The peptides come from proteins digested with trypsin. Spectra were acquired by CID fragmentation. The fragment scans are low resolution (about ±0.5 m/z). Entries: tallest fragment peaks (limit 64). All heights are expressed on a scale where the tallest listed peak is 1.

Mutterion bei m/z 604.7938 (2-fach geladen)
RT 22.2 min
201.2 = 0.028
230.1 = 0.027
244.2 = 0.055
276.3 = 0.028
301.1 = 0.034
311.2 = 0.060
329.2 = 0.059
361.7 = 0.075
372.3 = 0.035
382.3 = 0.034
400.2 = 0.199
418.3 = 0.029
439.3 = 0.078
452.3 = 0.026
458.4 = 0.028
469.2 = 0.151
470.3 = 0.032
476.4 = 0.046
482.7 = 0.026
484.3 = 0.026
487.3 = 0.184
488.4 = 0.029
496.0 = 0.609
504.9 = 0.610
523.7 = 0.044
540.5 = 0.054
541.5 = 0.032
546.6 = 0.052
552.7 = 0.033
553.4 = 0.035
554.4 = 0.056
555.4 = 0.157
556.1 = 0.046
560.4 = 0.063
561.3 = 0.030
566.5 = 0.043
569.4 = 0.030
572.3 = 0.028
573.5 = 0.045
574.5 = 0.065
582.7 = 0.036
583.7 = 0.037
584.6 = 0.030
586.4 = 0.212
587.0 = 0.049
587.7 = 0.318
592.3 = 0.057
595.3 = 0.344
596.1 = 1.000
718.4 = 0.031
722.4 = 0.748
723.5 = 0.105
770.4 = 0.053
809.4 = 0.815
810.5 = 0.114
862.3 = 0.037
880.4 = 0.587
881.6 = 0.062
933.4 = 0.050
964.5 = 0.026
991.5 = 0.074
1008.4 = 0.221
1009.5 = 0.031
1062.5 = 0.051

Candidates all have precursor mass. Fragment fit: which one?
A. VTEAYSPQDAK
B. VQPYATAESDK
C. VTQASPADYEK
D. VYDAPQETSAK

(C)

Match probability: 99%
Fragment matches: prec-H2O++ (596.1); y7 (809.4); y6 (722.4); y9++ (504.9); y9-H2O++ (496.0); y8 (880.4); y9 (1008.4); b4 (400.2); b5 (487.3); y10++ (555.4); b5-H2O (469.2); y7 isotope (810.5); y6 isotope (723.5); y3 (439.3); y6++ (361.7); y9-NH3 (991.5); y8 isotope (881.6); b3-H2O (311.2); b3 (329.2); y4 (554.4); b8 (770.4); b10 (1062.5); b9 (933.4); a4 (372.3); a3 (301.1); b4-H2O (382.3); y9 isotope (1009.5); b5 isotope (488.4); b2 (201.2)